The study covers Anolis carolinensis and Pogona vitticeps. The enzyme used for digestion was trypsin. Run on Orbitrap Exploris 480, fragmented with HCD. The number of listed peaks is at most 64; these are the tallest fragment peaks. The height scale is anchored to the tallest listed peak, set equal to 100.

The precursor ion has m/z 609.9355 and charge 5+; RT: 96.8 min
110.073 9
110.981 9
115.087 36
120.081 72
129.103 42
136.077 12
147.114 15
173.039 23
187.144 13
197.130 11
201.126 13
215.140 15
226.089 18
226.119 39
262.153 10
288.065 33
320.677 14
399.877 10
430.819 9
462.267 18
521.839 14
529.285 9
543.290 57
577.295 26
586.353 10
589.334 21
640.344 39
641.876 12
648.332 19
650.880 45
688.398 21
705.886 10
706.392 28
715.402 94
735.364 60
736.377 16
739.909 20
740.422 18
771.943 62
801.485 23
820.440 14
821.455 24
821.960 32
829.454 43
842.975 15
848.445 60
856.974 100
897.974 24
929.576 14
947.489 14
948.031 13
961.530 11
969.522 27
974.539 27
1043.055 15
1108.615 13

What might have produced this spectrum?
SRIADPVELERIVYAPQFILSADSLSR
Est. probability: 99%
Could also be: none found

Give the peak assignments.
120.081 -> immonium F | 136.077 -> immonium Y | 197.130 -> int PV | 226.119 -> int PQ | 262.153 -> y2 | 320.677 -> b6^2 | 462.267 -> y4 | 543.290 -> b5 | 577.295 -> y5 | 640.344 -> b6 | 648.332 -> y6 | 735.364 -> y7 | 739.909 -> b13^2 | 821.455 -> b14^2 | 821.960 -> b14^2 isotope | 848.445 -> y8 | 856.974 -> b15^2 | 961.530 -> y9 | 969.522 -> b17^2 | 1043.055 -> b18^2 | 1108.615 -> y10

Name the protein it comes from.
Collagen alpha-3(VI) chain isoform X2 (COL6A3, A0A6J0UD58, Pogona vitticeps), residues 980 to 1006.

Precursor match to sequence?
Against the calculated m/z of 609.9332, the error is +3.8 ppm.

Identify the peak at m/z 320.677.
The ion b6^2 accounts for m/z 320.677: the first 6 residues (SRIADP), charge 2+.

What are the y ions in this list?
y2, y4, y5, y6, y7, y8, y9 and y10.